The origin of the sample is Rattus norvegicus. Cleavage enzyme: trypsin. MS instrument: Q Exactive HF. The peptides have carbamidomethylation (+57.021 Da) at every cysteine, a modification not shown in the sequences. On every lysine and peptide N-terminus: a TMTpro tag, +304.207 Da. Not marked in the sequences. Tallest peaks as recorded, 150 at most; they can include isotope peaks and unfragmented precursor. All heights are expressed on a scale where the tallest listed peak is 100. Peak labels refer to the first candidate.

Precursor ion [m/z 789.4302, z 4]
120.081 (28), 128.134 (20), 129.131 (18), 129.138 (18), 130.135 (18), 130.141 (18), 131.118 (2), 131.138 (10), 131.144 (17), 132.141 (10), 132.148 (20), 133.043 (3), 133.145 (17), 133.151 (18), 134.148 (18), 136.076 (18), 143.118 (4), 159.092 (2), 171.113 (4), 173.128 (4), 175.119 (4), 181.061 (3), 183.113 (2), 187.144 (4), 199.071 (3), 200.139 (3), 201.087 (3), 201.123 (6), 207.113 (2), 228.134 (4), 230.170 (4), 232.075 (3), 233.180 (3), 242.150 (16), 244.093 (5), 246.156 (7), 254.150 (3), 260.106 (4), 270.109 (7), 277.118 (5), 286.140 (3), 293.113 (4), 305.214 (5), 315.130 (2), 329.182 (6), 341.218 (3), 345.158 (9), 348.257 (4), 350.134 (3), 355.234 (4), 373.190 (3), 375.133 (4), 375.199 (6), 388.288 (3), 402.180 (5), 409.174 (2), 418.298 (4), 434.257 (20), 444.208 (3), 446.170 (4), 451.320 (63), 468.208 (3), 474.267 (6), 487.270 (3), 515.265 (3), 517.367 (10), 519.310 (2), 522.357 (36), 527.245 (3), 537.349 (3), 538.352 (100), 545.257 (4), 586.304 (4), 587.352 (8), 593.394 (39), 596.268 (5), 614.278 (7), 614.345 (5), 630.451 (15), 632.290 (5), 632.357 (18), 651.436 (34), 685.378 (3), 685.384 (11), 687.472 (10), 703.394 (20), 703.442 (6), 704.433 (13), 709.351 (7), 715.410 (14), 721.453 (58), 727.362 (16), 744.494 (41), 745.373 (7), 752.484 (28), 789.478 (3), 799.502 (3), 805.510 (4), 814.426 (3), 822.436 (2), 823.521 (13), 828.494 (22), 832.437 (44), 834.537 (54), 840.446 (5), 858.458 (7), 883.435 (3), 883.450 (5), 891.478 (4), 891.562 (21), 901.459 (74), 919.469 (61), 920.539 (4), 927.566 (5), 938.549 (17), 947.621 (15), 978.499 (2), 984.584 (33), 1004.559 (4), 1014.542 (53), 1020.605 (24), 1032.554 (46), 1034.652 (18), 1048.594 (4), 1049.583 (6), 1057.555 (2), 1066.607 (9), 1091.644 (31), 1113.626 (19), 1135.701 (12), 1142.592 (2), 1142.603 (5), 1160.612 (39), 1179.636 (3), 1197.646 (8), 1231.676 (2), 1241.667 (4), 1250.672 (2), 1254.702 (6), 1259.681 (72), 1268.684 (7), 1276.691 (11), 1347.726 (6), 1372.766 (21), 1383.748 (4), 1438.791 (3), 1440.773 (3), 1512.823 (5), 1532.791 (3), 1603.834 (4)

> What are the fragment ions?
451.32 is y1+ +K; 538.35 is y2+ +S; 651.44 is y3+ +L; 752.48 is y4+ +T; 823.52 is y5+ +A; 938.55 is y6+ +D; 1066.61 is y7+ +Q; 1197.65 is y8+ +M; 1268.68 is y9+ +A; 1438.79 is y11+ +GL; 434.26 is b1+ +E; 632.36 is b3+ +PT; 703.39 is b4+ +A; 832.44 is b5+ +E; 919.47 is b6+ +S; 1032.55 is b7+ +L; 1160.61 is b8+ +Q; 1259.68 is b9+ +V; 1372.77 is b10+ +L; 1532.79 is b11+ +C; 1603.83 is b12+ +A; 805.51 is y5-H2O+; 920.54 is y6-H2O+; 1048.59 is y7-H2O+; 1049.58 is y7-NH3+; 1179.64 is y8-H2O+; 1250.67 is y9-H2O+; 614.35 is b3-H2O+; 685.38 is b4-H2O+; 814.43 is b5-H2O+; 901.46 is b6-H2O+; 1014.54 is b7-H2O+; 1142.60 is b8-H2O+; 1241.67 is b9-H2O+; 891.48 is a6+; 1004.56 is a7+; 143.12 is internal LG-CO; 171.11 is internal LG; 173.13 is internal SL-CO; 183.11 is internal SL-H2O; 200.14 is internal QV-CO; 201.09 is internal AE; 201.12 is internal SL; 228.13 is internal QV; 232.08 is internal CA; 242.15 is internal LQ; 244.09 is internal QD; 260.11 is internal MQ; 315.13 is internal QDA; 329.18 is internal SLQ; 341.22 is internal LQV; 345.16 is internal LCA; 355.23 is internal ALGL; 373.19 is internal VLC; 375.13 is internal MQD; 402.18 is internal CALG; 446.17 is internal AMQD; 133.04 is immonium C(cam); 305.21 is cleaved tag; 128.13 is reporter ion; 129.13 is reporter ion; 129.14 is reporter ion; 130.14 is reporter ion; 130.14 is reporter ion; 131.14 is reporter ion; 131.14 is reporter ion; 132.14 is reporter ion; 132.15 is reporter ion; 133.15 is reporter ion; 133.15 is reporter ion; 134.15 is reporter ion

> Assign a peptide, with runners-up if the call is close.
EPTAESLQVLCALGLAMQDATLSK - 99%

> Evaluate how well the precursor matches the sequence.
The calculated m/z equals 789.4300; accordingly, the error equals +0.2 ppm.

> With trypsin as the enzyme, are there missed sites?
No missed cleavages.

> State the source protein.
SKI3 subunit of superkiller complex (Skic3, D3ZL50), residues 1119 to 1142.